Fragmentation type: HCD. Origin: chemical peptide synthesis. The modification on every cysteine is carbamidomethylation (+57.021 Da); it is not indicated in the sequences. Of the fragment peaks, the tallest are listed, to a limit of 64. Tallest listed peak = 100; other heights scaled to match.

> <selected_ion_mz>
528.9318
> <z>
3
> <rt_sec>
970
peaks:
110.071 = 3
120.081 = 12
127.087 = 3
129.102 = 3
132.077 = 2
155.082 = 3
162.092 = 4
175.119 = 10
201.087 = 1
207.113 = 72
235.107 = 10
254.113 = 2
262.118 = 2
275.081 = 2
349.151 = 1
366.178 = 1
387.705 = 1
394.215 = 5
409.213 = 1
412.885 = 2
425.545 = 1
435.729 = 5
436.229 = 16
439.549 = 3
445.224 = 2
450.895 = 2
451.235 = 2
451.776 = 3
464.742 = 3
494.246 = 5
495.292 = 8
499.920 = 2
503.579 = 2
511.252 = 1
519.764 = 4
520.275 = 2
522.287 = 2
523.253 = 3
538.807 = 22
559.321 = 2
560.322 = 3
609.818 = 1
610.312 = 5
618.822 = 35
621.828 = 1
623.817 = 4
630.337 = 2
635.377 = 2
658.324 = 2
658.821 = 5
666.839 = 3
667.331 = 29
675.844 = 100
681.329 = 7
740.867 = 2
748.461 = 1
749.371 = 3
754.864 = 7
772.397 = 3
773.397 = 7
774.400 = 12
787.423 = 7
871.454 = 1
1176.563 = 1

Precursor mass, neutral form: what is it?
Using (m/z − 1.00728) × 3, the mass is 1583.774 Da.

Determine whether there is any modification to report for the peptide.
Negative.

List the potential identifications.
SFNCSSHLIAHRR (0.99)

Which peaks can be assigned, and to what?
- 110.071: imm H
- 120.081: imm F
- 175.119: y1
- 207.113: a2
- 235.107: b2
- 262.118: int. FN
- 275.081: int. NC
- 349.151: b3
- 412.885: y10^3+
- 450.895: y11^3+
- 451.776: y7^2+
- 495.292: y8^2+
- 499.920: y12^3+
- 522.287: y4-NH3
- 523.253: precursor-NH3^3+
- 538.807: y9^2+
- 609.818: y10-H2O^2+
- 610.312: y10-NH3^2+
- 618.822: y10^2+
- 635.377: y5-NH3
- 666.839: y11-H2O^2+
- 667.331: y11-NH3^2+
- 675.844: y11^2+
- 740.867: y12-NH3^2+
- 748.461: y6-NH3